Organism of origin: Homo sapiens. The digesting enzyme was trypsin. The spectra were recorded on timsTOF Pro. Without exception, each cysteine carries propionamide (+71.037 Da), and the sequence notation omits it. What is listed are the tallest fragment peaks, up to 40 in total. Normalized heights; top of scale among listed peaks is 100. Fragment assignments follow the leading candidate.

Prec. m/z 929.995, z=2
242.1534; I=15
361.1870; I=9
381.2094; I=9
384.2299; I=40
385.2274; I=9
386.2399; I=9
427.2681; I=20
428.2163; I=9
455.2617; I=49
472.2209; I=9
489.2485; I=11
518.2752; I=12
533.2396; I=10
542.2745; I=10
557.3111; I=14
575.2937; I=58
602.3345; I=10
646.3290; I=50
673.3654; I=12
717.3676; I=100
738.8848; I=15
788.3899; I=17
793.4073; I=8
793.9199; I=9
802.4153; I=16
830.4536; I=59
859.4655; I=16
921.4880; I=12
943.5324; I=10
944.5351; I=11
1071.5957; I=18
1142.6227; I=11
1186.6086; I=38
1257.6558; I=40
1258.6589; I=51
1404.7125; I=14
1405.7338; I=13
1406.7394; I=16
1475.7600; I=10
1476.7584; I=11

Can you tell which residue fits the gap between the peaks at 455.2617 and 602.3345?
A residue mass of 147.0684, that of phenylalanine (F), matches the observed gap of 147.0728.

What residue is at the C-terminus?
It is lysine (K).

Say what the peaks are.
y3 +YAK 381.2094; y4 +H 518.2752; y5 +G 575.2937; y6 +A 646.3290; y7 +A 717.3676; y8 +I 830.4536; y9 +L 943.5324; y10 +Q 1071.5957; y11 +D 1186.6086; y12 +A 1257.6558; y13 +F 1404.7125; y14 +A 1475.7600; y15++ +Q 802.4153; b4 384.2299; b5 +A 455.2617; b6 +F 602.3345; b7 +A 673.3654; b8 +D 788.3899; b11 +QLI 1142.6227; y15-H2O++ 793.4073; a5 427.2681; precursor-NH3++ 921.4880; int ADQL 428.2163; y9 M+1 944.5351; y12 M+1 1258.6589; y14 M+1 1476.7584

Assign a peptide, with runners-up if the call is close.
1. AALQAFADQLIAAGHYAK (high, 99%)

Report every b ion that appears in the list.
b4, b5, b6, b7, b8 and b11.

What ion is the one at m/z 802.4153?
What appears at m/z 802.4153 is y15++, namely the last 15 residues (QAFADQLIAAGHYAK), charge 2+.

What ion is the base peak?
m/z: 717.3676 | Ion: y7 | Description: the last 7 residues (AAGHYAK), charge 1+

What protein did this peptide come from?
Spectrin alpha chain, non-erythrocytic 1 (SPTAN1, Q13813), residues 1502 to 1519.